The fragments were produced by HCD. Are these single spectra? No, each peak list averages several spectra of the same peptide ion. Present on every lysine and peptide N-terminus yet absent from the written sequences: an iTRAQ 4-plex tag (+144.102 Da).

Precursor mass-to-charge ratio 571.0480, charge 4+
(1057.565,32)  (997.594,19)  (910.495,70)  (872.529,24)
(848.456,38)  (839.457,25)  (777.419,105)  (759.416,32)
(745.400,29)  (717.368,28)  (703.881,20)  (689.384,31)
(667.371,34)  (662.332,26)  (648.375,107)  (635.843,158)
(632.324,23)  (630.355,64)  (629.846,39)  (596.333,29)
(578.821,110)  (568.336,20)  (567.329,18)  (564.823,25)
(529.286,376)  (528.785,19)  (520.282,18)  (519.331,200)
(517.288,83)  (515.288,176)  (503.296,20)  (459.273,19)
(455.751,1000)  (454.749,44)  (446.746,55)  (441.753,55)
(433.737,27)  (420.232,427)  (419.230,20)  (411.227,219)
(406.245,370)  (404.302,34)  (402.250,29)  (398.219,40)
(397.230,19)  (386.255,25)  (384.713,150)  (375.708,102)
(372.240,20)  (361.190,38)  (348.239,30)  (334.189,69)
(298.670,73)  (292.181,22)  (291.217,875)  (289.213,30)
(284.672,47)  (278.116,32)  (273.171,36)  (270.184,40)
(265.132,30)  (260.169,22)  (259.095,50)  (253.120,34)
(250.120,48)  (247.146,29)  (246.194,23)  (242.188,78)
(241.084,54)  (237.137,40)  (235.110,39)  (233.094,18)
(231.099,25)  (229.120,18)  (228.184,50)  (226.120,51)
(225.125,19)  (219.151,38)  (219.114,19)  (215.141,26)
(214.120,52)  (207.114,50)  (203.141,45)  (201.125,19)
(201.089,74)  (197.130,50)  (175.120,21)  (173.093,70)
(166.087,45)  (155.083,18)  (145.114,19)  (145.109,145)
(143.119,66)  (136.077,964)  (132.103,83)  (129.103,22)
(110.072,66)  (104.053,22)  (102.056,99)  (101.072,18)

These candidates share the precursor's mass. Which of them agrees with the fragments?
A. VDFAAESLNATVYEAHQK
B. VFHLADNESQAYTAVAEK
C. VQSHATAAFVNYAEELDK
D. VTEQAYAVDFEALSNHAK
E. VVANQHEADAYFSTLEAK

VQSHATAAFVNYAEELDK, choice C.

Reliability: near certain, 99%
Assigned peaks:
m/z 291.217: y1 +K
m/z 406.245: y2 +D
m/z 519.331: y3 +L
m/z 260.169: y3^2
m/z 648.375: y4 +E
m/z 777.419: y5 +E
m/z 848.456: y6 +A
m/z 372.240: b2 +VQ
m/z 459.273: b3 +S
m/z 596.333: b4 +H
m/z 298.670: b4^2
m/z 667.371: b5 +A
m/z 334.189: b5^2
m/z 384.713: b6^2 +T
m/z 839.457: b7 +A
m/z 420.232: b7^2
m/z 910.495: b8 +A
m/z 455.751: b8^2
m/z 1057.565: b9 +F
m/z 529.286: b9^2
m/z 578.821: b10^2 +V
m/z 635.843: b11^2 +N
m/z 717.368: b12^2 +Y
m/z 630.355: y4-H2O
m/z 375.708: b6-H2O^2
m/z 411.227: b7-H2O^2
m/z 446.746: b8-H2O^2
m/z 520.282: b9-H2O^2
m/z 568.336: a4
m/z 155.083: AT-H2O internal
m/z 173.093: AT internal
m/z 201.089: AE internal
m/z 201.125: LD-CO internal
m/z 207.114: YA-CO internal
m/z 214.120: VN internal
m/z 219.114: AF internal
m/z 219.151: FV-CO internal
m/z 229.120: LD internal
m/z 231.099: EE-CO internal
m/z 235.110: YA internal
m/z 241.084: EE-H2O internal
m/z 247.146: FV internal
m/z 250.120: NY-CO internal
m/z 259.095: EE internal
m/z 278.116: NY internal
m/z 361.190: FVN internal
m/z 101.072: imm(Q)
m/z 102.056: imm(E)
m/z 110.072: imm(H)
m/z 136.077: imm(Y)
m/z 145.109: intact tag